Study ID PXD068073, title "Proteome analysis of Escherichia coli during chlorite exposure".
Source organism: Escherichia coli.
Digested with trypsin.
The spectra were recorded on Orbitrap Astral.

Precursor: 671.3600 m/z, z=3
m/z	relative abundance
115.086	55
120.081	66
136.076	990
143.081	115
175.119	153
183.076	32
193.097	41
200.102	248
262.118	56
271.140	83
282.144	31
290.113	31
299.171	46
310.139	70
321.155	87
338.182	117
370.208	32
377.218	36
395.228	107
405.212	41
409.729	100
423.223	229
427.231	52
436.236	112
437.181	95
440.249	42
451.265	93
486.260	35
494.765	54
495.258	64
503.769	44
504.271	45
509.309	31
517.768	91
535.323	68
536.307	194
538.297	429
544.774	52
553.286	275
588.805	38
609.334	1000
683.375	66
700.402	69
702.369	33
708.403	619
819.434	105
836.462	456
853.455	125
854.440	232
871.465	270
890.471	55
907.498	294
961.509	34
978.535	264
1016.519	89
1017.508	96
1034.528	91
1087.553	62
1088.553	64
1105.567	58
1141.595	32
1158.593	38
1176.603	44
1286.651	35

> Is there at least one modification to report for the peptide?
None.

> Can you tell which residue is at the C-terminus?
Arginine, i.e. R.

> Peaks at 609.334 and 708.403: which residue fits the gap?
Gap 99.069: valine (V), residue mass 99.068.

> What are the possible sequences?
QPTLLFNGYAAQVASLYR, firm, 99%

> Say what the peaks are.
* 175.12 = y1 +R
* 338.18 = y2 +Y
* 451.27 = y3 +L
* 538.30 = y4 +S
* 609.33 = y5 +A
* 708.40 = y6 +V
* 836.46 = y7 +Q
* 907.50 = y8 +A
* 978.54 = y9 +A
* 1141.60 = y10 +Y
* 440.25 = b4
* 700.40 = b6 +LF
* 871.47 = b8 +NG
* 1034.53 = b9 +Y
* 1105.57 = b10 +A
* 1176.60 = b11 +A
* 321.16 = y2-NH3
* 819.43 = y7-NH3
* 409.73 = y7-H2O++
* 890.47 = y8-NH3
* 961.51 = y9-NH3
* 310.14 = b3-NH3
* 423.22 = b4-NH3
* 535.32 = b5-H2O
* 536.31 = b5-NH3
* 683.38 = b6-NH3
* 853.46 = b8-H2O
* 854.44 = b8-NH3
* 1016.52 = b9-H2O
* 1017.51 = b9-NH3
* 1087.55 = b10-H2O
* 1158.59 = b11-H2O
* 1286.65 = b12-H2O
* 299.17 = a3
* 115.09 = int(AA-CO)
* 143.08 = int(AA)
* 200.10 = int(AQ)
* 262.12 = int(FN)
* 271.14 = int(AAQ)
* 370.21 = int(AAQV)
* 120.08 = imm F
* 136.08 = imm Y
* 1088.55 = b10-H2O 13C

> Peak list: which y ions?
y1, y2, y3, y4, y5, y6, y7, y8, y9 and y10.